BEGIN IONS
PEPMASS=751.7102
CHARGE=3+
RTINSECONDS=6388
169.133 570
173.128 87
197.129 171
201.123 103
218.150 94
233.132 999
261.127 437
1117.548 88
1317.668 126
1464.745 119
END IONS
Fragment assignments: 218.150 (y2); 1317.668 (y11); 1464.745 (y12); 261.127 (b2); 201.123 (y2-NH3); 197.129 (b2-CH4SO); 233.132 (a2)
Matches:
  M[Oxidation]LSLDNVFSIDELREWAAK (0.90)
Calculated monoisotopic mass: 2252.1147 Da | Precursor mass error: -2.6 ppm | Intensity explained: 73% | Cleavages seen: 4 of 18 | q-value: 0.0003 | Residues whose order the peaks leave open: M1-L2, S3-V7, S9-A17, A18-K19

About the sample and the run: Organism(s): Microbacterium sp. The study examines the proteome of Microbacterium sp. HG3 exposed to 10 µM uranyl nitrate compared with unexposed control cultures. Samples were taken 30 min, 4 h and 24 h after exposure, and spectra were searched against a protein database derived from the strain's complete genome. Conditions of this sample: strain: HG3. The proteins had been digested by trypsin. Data acquired on Q Exactive HF.